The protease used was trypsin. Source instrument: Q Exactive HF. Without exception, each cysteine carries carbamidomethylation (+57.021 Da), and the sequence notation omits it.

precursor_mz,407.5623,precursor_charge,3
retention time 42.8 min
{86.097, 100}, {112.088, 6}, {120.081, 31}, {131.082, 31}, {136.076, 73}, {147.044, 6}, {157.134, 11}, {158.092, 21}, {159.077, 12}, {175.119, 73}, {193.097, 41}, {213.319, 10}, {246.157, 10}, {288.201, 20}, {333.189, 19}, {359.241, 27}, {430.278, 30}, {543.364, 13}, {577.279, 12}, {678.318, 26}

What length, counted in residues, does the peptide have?
Length: 11 residues.

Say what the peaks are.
{"175.119": "y1 +R", "288.201": "y2 +L", "359.241": "y3 +A", "430.278": "y4 +A", "543.364": "y5 +L", "159.077": "b2 +TG", "678.318": "b6", "158.092": "y1-NH3", "131.082": "a2", "86.097": "immonium L/I", "112.088": "immonium R-NH3", "120.081": "immonium F"}

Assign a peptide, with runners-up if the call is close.
TGFRTDLAALR, 0.99

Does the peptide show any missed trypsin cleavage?
1: after R4.